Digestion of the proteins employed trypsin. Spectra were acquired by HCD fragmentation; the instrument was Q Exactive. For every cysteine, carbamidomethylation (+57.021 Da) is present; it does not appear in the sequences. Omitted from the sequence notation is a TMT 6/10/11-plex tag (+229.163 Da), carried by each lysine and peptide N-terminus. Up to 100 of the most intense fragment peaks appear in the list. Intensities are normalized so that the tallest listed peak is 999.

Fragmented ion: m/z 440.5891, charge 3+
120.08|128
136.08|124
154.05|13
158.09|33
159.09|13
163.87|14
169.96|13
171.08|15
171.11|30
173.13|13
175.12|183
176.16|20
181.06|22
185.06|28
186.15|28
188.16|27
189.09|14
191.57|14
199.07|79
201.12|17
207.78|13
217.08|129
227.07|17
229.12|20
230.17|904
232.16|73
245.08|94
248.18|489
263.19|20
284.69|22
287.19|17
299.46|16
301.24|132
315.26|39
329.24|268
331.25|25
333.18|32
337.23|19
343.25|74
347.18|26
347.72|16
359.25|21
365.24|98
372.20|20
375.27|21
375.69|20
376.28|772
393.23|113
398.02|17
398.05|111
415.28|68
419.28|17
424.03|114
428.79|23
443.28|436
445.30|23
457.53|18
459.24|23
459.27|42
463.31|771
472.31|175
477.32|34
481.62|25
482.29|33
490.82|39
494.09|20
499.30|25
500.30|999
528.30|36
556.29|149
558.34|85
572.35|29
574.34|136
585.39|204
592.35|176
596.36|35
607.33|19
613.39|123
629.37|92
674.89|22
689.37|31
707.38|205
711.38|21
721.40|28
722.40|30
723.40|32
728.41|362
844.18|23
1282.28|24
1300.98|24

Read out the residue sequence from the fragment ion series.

The precursor, m/z 440.5891 with charge state 3+, has neutral mass 1318.745 Da.

Here is the y series, read from the C-terminus and starting from water plus a proton (19.018):
y1 376.28: +357.26 = K(+229.16)
y2 463.31: +87.03 = S
y3 592.35: +129.04 = E
y4 707.38: +115.03 = D
From the last y ion to the whole peptide (MH+): 612.37 = an unresolved gap

The b ions, taken from the N-terminus, build up from a proton (1.007):
b1 329.24: +328.23 = V with the terminal +229.16
b2 443.28: +114.04 = N
b3 500.30: +57.02 = G
b4 613.39: +113.09 = L/I
b5 728.41: +115.02 = D
Spacing between the final b ion and MH+ minus water: 573.33 = an unresolved gap

We match the spectrum to VNGLDESK, calculated mass 1318.750 Da. Caveat: nothing in these steps tells L from I.

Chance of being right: 99%
Annotation: 171.11 -> internal-GL; 189.09 -> internal-ES-CO; 199.07 -> internal-ES-H2O; 201.12 -> internal-LD-CO; 217.08 -> internal-ES; 227.07 -> internal-DE-H2O; 229.12 -> internal-LD; 230.17 -> tag ion; 232.16 -> y(2)^2; 245.08 -> internal-DE; 301.24 -> a(1); 329.24 -> b(1); 359.25 -> y(1)-NH3; 376.28 -> y(1); 415.28 -> a(2); 443.28 -> b(2); 445.30 -> y(2)-H2O; 463.31 -> y(2); 472.31 -> a(3); 482.29 -> b(3)-H2O; 500.30 -> b(3); 574.34 -> y(3)-H2O; 585.39 -> a(4); 592.35 -> y(3); 596.36 -> b(4)-NH3; 613.39 -> b(4); 689.37 -> y(4)-H2O; 707.38 -> y(4); 711.38 -> b(5)-NH3; 728.41 -> b(5)